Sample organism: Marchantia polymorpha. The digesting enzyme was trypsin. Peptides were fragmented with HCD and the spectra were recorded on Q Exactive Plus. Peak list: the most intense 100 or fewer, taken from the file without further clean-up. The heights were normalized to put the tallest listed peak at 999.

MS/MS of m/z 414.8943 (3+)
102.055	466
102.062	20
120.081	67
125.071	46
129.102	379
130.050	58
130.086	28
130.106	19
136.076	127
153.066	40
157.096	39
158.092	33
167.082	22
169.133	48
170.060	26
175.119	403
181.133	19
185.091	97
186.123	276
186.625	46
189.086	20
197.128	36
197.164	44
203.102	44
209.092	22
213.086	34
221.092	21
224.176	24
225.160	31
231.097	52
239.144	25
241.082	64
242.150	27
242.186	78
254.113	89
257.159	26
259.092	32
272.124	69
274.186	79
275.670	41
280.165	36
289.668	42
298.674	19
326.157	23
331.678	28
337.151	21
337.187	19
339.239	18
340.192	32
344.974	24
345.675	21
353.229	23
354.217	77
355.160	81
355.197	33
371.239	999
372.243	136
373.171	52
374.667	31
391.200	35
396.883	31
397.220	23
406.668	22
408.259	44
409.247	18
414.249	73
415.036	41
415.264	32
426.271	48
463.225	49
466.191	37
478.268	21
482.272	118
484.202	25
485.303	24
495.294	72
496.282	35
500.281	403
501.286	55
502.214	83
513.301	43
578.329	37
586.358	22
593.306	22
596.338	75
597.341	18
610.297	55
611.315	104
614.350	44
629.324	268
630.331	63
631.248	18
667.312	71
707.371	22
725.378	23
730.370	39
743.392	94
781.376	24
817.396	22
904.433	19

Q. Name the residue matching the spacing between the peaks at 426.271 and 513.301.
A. The interval measures 87.030 and matches serine (S), residue mass 87.032.

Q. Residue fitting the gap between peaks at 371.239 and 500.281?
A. That is a gap of 129.042, so it matches glutamate (E) (residue mass 129.043).

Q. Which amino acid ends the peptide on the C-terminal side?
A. Arginine (R).

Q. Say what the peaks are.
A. 102.055 [imm(E)], 157.096 [PS-28 internal], 158.092 [y1-17], 167.082 [PS-18 internal], 169.133 [PV-28 internal], 175.119 [y1], 185.091 [PS internal], 186.123 [y3^2], 186.625 [y3^2 13C], 189.086 [ST internal], 197.128 [PV internal], 203.102 [TE-28 internal], 213.086 [TE-18 internal], 224.176 [b2-18], 225.160 [b2-17], 231.097 [TE internal], 241.082 [EE-18 internal], 242.186 [b2], 254.113 [PSS-18 internal], 259.092 [EE internal], 272.124 [PSS internal], 274.186 [y2], 298.674 [b6-18^2], 339.239 [b3], 353.229 [y3-18], 354.217 [y3-17], 371.239 [y3], 372.243 [y3 13C], 373.171 [PSST internal], 408.259 [b4-18], 409.247 [b4-17], 426.271 [b4], 482.272 [y4-18], 485.303 [a5], 495.294 [b5-18], 500.281 [y4], 501.286 [y4 13C], 502.214 [PSSTE internal], 513.301 [b5], 586.358 [a6], 596.338 [b6-18], 597.341 [b6-18 13C], 611.315 [y5-18], 614.350 [b6], 629.324 [y5], 630.331 [y5 13C], 725.378 [b7-18], 730.370 [y6], 743.392 [b7], 817.396 [y7], 904.433 [y8]

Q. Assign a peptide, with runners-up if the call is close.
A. KLPSSTEEPVR [firm, 99%]